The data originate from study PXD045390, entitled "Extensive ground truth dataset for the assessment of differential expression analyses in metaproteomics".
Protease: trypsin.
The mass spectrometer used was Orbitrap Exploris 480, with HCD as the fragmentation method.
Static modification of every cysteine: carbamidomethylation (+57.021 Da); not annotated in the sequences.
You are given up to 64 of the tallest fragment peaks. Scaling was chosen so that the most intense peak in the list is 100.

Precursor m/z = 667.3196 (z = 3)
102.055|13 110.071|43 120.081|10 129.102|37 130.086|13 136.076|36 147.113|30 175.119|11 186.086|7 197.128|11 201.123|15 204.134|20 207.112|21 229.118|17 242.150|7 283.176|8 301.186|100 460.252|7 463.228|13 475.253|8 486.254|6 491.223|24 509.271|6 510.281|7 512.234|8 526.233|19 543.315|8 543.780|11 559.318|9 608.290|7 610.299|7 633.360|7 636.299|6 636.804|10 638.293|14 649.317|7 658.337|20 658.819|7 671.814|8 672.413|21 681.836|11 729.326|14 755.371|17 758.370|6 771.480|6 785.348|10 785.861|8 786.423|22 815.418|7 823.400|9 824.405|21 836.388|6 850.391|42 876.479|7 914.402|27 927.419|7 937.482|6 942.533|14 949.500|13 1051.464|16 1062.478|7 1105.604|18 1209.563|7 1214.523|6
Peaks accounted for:
147.113,y1 +K
204.134,y2 +G
301.186,y3 +P
543.315,y5 +LE
658.337,y6 +D
949.500,y8 +YK
475.253,y8++
543.780,y9++ +H
681.836,y11++ +FE
755.371,y12++ +F
491.223,b4
638.293,b5 +F
914.402,b7 +FE
1051.464,b8 +H
526.233,b8++
1214.523,b9 +Y
671.814,b10++ +K
729.326,b11++ +D
785.861,b12++ +L
850.391,b13++ +E
927.419,b15++ +PG
129.102,y1-H2O
130.086,y1-NH3
283.176,y3-H2O
207.112,b2-H2O
197.128,a2
463.228,a4
610.299,a5
486.254,KDLE internal
102.055,immonium E
110.071,immonium H
120.081,immonium F
136.076,immonium Y
Match: (-17.03)-QIEHFFEHYKDLEPGK, secure
Elemental formula: C94H130N22O27; Calculated mass: 1998.9476 Da; Precursor error: -5.3 ppm; Explained intensity: 68%; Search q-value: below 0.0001; Order not shown by the fragments: Q1-H4, F6-E7
Looks chimeric with: VEYGNVIVDLGR [z=2] - y1 175.119, b2 229.118, y4 460.252, y5 559.318, y9 942.533, y10 1105.604